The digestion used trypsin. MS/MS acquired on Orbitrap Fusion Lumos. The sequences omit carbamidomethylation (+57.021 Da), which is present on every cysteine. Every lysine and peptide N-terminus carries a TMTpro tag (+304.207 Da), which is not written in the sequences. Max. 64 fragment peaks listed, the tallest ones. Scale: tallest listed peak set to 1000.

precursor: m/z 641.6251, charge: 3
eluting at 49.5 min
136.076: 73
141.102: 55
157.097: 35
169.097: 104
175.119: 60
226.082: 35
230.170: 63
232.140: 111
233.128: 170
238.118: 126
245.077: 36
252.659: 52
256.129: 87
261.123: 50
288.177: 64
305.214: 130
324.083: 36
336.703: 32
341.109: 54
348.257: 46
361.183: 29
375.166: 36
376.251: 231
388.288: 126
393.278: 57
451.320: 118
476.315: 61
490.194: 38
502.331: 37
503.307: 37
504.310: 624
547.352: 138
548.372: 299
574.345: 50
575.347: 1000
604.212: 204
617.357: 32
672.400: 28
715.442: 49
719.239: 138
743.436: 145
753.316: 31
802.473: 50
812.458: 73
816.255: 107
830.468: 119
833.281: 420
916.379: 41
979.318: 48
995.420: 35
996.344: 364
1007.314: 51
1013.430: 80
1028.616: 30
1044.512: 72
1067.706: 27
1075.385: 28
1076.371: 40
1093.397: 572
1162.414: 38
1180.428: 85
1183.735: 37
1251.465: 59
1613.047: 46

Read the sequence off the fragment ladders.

Converting the precursor at m/z 641.6251 (3+) to neutral mass gives 1921.853 Da.

y series (read from the C-terminus; start 19.018, water plus a proton):
y1 175.119: +156.101 = R
y2 232.140: +57.021 = G
y3 361.183: +129.043 = E
y4 604.212: +243.029 = Y(+79.97)
y5 719.239: +115.027 = D
y6 833.281: +114.042 = N
y7 996.344: +163.063 = Y
y8 1093.397: +97.053 = P
y9 1180.428: +87.031 = S
y10 1251.465: +71.037 = A
Intact peptide (MH+) less the final y ion: 671.40 = unidentified residues

The b ions, taken from the N-terminus, build up from a proton (1.007):
b1 376.251: +375.244 = A with the terminal +304.21
b2 504.310: +128.059 = Q
b3 575.347: +71.037 = A
b4 672.400: +97.053 = P
b5 743.436: +71.036 = A
b6 830.468: +87.032 = S

The peptide assignment is AQAPASPYNDY[+79.9663]EGR, for which the calculated mass is 1921.853 Da.

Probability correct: 99%
Fragment annotation: immonium Y 136.076, internal-AP-CO 141.102, internal-AP 169.097, y1 175.119, y2 232.140, internal-PY-CO 233.128, internal-PAS-H2O 238.118, internal-PAS 256.129, internal-PY 261.123, tag ion 305.214, a1 348.257, y3 361.183, internal-PYN 375.166, b1 376.251, a2 476.315, internal-PYND 490.194, b2 504.310, a3 547.352, b3 575.347, y4 604.212, b4 672.400, a5 715.442, y5 719.239, b5 743.436, a6 802.473, b6-H2O 812.458, y6-NH3 816.255, b6 830.468, y6 833.281, y7-NH3 979.318, y7 996.344, y8-H2O 1075.385, y8-NH3 1076.371, y8 1093.397, y9-H2O 1162.414, y9 1180.428, y10 1251.465